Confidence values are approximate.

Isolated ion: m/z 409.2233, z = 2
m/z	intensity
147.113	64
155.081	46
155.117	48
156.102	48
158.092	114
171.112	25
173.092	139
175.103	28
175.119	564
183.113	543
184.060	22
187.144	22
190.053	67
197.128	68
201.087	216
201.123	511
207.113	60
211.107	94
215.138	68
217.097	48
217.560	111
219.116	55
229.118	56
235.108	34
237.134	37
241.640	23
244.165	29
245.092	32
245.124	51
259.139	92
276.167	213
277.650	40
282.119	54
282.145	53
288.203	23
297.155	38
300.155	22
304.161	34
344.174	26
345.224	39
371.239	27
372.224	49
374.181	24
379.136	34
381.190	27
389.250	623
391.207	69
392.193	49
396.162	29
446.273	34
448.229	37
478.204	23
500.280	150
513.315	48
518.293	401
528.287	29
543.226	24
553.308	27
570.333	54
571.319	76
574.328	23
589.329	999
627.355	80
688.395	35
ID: EVAELTR
Conf.: confident, 99%
Modifications: none; Molecular formula: C34H60N10O13; Calculated monoisotopic mass: 816.4341 Da; Precursor mass error: -2.5 ppm; Order not shown by the fragments: none
Peaks accounted for: 158.092 -> y1-NH3, 171.112 -> int(VA), 173.092 -> int(AE-CO), 175.119 -> y1, 187.144 -> int(LT-CO), 197.128 -> int(LT-H2O), 201.087 -> int(AE), 201.123 -> a2, 211.107 -> b2-H2O, 215.138 -> int(LT), 229.118 -> b2, 259.139 -> y2-NH3, 276.167 -> y2, 282.145 -> b3-H2O, 300.155 -> b3, 371.239 -> y3-H2O, 372.224 -> y3-NH3, 389.250 -> y3, 500.280 -> y4-H2O, 518.293 -> y4, 571.319 -> y5-H2O, 589.329 -> y5, 688.395 -> y6

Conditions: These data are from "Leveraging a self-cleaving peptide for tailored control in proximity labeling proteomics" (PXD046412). Source species: Homo sapiens. The study tests a T2A self-cleaving peptide and a non-cleavable mutant as matched controls for TurboID proximity labeling, so that the protein of interest is present in both experimental and control setups. It is applied to find interactors of the glucocorticoid receptor and the SARS-CoV-2 nucleocapsid and NSP7 proteins in doxycycline-inducible human cells. Sample details: material: cells; extract: streptavidin pull-down of biotinylated proteins. The proteins had been digested by trypsin. The instrument was Q Exactive HF. Fragment m/z values are singly charged equivalents where a charge could be assigned, and as recorded otherwise.